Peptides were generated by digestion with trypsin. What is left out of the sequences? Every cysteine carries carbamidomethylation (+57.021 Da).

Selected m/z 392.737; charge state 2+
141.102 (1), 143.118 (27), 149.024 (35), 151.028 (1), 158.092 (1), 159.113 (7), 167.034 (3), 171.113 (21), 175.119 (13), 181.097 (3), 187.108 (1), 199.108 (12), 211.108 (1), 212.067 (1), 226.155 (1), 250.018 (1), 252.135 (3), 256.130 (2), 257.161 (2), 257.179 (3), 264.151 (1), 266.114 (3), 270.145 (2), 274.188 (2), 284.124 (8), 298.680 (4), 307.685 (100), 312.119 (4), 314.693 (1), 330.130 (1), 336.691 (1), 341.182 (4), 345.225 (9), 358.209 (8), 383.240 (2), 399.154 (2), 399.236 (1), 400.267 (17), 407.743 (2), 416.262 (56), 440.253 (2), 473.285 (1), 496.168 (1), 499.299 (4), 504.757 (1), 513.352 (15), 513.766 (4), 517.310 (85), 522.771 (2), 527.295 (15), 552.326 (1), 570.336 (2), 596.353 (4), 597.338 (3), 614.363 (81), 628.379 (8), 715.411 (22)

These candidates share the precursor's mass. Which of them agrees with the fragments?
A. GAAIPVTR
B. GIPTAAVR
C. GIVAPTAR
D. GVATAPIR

Option B.

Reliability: near certain
Interpreted peaks:
a2: 143.12
y1-17: 158.09
b2: 171.11
y1: 175.12
int(PT-18): 181.10
int(PT): 199.11
int(PTA-18): 252.14
y2-17: 257.16
int(PTA): 270.15
y2: 274.19
y6-18^2+: 298.68
y6^2+: 307.69
int(PTAA): 341.18
y3: 345.23
y4-17: 399.24
y4: 416.26
b5: 440.25
y5-18: 499.30
y5: 517.31
y6-18: 596.35
y6-17: 597.34
y6: 614.36